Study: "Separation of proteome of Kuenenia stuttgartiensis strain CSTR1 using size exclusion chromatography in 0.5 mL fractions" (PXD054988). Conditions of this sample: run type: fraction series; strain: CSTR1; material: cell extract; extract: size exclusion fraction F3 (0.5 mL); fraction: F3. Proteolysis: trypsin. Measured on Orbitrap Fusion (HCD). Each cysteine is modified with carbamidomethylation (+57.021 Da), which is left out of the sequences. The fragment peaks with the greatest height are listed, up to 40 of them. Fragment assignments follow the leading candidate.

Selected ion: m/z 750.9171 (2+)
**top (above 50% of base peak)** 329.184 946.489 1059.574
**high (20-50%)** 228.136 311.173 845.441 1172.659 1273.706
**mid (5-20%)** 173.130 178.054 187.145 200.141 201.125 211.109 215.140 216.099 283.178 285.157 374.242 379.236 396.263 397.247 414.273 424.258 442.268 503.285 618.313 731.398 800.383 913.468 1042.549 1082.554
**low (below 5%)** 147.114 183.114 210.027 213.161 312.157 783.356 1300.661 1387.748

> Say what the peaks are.
147.114 is y1 +K; 374.242 is y3 +NI; 503.285 is y4 +E; 618.313 is y5 +D; 731.398 is y6 +L; 845.441 is y7 +N; 946.489 is y8 +T; 1059.574 is y9 +I; 1172.659 is y10 +I; 1273.706 is y11 +T; 1387.748 is y12 +N; 228.136 is b2 +IN; 329.184 is b3 +T; 442.268 is b4 +I; 1042.549 is y9-NH3; 211.109 is b2-NH3; 311.173 is b3-H2O; 312.157 is b3-NH3; 424.258 is b4-H2O; 200.141 is a2; 414.273 is a4; 187.145 is int TI-CO; 215.140 is int TI; 216.099 is int NT

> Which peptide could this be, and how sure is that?
INTIITNLDENIK
Conf.: high, 99%

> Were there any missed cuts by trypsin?
No site was missed.

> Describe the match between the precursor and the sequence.
Expected m/z 750.9170; deviation +0.1 ppm.

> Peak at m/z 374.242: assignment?
The ion y3 gives the peak at m/z 374.242; it corresponds to the last 3 residues (NIK), charge 1+.

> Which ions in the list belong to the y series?
y1, y3, y4, y5, y6, y7, y8, y9, y10, y11 and y12.